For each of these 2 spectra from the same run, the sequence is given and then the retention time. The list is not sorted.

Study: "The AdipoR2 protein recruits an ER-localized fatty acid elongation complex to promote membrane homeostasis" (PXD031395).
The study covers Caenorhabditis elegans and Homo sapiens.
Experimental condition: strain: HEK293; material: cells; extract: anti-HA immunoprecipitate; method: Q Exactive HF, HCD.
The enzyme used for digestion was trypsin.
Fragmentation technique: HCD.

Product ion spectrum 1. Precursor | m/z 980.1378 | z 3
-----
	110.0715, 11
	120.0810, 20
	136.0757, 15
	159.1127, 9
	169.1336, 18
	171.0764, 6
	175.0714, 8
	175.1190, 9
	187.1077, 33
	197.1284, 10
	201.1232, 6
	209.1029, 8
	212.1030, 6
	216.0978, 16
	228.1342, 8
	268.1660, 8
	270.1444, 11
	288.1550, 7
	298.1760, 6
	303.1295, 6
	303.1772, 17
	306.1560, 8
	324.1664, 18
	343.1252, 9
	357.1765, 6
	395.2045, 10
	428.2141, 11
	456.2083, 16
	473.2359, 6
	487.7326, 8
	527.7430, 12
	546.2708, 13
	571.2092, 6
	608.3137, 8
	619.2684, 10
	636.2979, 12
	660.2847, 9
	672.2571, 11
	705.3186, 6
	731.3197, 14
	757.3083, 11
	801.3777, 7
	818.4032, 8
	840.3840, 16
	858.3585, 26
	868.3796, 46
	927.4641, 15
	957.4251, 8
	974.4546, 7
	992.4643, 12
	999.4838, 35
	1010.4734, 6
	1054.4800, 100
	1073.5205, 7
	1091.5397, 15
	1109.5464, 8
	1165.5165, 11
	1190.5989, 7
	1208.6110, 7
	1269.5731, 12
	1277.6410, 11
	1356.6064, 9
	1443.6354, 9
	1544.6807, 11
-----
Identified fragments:
Imm-H 110.07
Imm-Y 136.08
internal PV-CO 169.13
internal SS 175.07
y2 187.11
internal PV 197.13
internal SL 201.12
internal AH 209.10
b2 216.10
internal SLS-H2O 270.14
internal SLS 288.16
internal PVT 298.18
b3 303.13
y3-H2O 306.16
y3 324.17
b4-NH3 343.13
y4 395.20
b5-NH3 456.21
b5 473.24
y10++ 527.74
y6 608.31
b6-NH3 619.27
b6 636.30
internal PVTC(mmts)NV 660.28
b7-H2O 705.32
y7 757.31
b8-H2O 818.40
y8 858.36
y9 957.43
precursor-NH3+++ 974.45
b10-H2O 992.46
b10 1010.47
y10 1054.48
b11-H2O 1091.54
b11 1109.55
y11-NH3 1165.52
b12-H2O 1190.60
b12 1208.61
y12 1269.57
b13-H2O 1277.64
y13 1356.61
y14 1443.64
y15 1544.68
Peptide call: QSSGLYSLSSVVSVTSSSQPVTC(mmts)NVAHPA, probability 99%
Elution time: 48.9 minutes

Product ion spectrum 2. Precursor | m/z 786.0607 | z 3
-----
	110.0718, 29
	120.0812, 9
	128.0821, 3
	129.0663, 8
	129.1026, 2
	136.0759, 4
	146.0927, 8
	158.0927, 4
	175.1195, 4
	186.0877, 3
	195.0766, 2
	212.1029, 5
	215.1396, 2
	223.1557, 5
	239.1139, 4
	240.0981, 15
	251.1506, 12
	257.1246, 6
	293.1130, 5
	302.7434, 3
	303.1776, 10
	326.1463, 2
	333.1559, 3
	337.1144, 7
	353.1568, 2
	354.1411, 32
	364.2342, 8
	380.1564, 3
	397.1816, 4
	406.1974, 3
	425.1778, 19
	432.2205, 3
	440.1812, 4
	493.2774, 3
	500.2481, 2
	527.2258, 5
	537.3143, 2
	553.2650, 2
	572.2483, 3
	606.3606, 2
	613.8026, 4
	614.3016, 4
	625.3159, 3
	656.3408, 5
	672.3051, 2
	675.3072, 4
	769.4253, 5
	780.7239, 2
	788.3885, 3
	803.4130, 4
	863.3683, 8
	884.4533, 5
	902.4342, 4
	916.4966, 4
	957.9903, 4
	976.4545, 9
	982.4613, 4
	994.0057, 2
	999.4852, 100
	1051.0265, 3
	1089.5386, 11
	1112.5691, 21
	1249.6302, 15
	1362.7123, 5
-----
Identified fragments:
Imm-H 110.07
Imm-F 120.08
Imm-Y 136.08
y1-NH3 158.09
y1 175.12
internal NA 186.09
internal PN 212.10
internal LH-CO 223.16
b2-H2O 239.11
b2-NH3 240.10
internal LH 251.15
b2 257.12
internal YE 293.11
y2 303.18
internal NAF 333.16
b3-H2O 353.16
b3-NH3 354.14
internal ILH 364.23
internal YEI 406.20
b4-NH3 425.18
y3 432.22
internal FYE 440.18
internal EILH 493.28
y8++ 500.25
internal FYEI 553.27
b5-NH3 572.25
b10-H2O++ 613.80
b10-H2O++ isotope 614.30
y10++ 625.32
y5 675.31
y6 788.39
b7-H2O 863.37
y14++ 884.45
y7 902.43
y15++ 957.99
b8-H2O 976.45
y8-NH3 982.46
y8 999.49
b9-H2O 1089.54
y9 1112.57
y10 1249.63
y11 1362.71
Peptide call: QQNAFYEILHLPNLNEEQR, probability 99%
Elution time: 49.6 minutes